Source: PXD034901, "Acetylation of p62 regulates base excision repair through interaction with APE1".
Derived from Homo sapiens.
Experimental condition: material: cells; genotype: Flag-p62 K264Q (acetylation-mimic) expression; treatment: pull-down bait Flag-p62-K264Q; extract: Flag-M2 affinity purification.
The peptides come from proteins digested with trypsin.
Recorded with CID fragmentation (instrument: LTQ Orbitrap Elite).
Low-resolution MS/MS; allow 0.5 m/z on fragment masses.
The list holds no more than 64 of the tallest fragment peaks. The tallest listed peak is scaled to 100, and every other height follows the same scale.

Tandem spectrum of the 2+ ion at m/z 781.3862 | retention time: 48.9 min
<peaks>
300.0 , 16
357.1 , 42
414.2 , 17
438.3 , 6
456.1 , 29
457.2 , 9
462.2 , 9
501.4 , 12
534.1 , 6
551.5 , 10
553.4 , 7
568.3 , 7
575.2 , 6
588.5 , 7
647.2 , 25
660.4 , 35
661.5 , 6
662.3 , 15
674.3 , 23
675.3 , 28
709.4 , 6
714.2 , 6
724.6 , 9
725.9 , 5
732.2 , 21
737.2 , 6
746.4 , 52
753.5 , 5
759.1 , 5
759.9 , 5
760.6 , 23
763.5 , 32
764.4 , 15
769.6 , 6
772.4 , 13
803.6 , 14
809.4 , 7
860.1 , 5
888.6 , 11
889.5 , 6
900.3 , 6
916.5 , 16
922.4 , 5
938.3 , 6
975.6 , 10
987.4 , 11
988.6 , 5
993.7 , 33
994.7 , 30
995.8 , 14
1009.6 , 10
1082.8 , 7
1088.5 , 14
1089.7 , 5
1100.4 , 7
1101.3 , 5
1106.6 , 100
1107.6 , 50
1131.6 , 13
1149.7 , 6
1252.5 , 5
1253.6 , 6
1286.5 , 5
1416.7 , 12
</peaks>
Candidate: [Formyl]-AEAGVPAEFSIWTR
Confidence: 85%
Mods: formylation on the N-terminus
Formula: C71H104N18O22
Calculated monoisotopic mass: 1560.7573 Da
Precursor error: +0.4 ppm
Share of listed intensity explained: 39%
Backbone bonds with an ion: 10 of 13
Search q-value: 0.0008
Source protein: Filamin-A (FLNA, P21333)
Precursor neutral mass: 1560.758 Da
Matched peaks: 300.0 b3; 357.1 b4; 456.1 b5; 457.2 b5 13C; 462.2 y3; 575.2 y4; 662.3 y5; 772.4 p-18^2+; 809.4 y6; 900.3 b9; 938.3 y7; 987.4 b10; 988.6 b10 13C; 1009.6 y8; 1088.5 y9-18; 1089.7 y9-18 13C; 1100.4 b11; 1101.3 b11 13C; 1106.6 y9; 1107.6 y9 13C; 1286.5 b12